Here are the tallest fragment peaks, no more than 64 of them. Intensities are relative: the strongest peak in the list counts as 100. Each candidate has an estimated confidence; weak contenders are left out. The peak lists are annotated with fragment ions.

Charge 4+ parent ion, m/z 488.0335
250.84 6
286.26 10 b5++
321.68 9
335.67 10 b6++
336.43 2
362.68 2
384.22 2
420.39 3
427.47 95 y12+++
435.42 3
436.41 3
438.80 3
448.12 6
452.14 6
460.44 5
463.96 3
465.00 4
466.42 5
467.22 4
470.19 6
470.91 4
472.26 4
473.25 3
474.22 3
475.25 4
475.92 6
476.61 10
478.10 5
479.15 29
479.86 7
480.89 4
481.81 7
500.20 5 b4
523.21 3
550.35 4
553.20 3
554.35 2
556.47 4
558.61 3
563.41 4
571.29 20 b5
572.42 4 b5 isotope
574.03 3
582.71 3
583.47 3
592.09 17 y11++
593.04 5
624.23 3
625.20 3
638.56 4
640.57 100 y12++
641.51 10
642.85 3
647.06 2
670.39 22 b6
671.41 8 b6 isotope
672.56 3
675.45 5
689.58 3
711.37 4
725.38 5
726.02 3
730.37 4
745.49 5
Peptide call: R[Label:13C(6)]HEAAVPPLAVSSSR[Label:13C(6)]PEK[Label:13C(6)]
Match confidence: 99%
PTMs: a heavy SILAC label on R1, a heavy SILAC label on R15 and a heavy SILAC label on K18
Monoisotopic mass: 1948.0988 Da
Explained intensity: 54%
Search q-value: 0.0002
Source protein: Zinc finger CCCH domain-containing protein 14 (Zc3h14, Q8BJ05)
Protein's organism: Mus musculus
Observed mass: 1948.105 Da
Order taken from the database: R1-A4, P8-K18

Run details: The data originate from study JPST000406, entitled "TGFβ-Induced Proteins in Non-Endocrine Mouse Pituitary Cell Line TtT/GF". The sample derives from Mus musculus. Conditions of this sample: strain: TtT/GF; material: cultured cells; silac mix: vehicle (light) and TGFβ (heavy); fraction: fraction 23. The digestion used trypsin. Instrument for these spectra: LTQ Orbitrap. The fragment scans are low resolution (about ±0.5 m/z).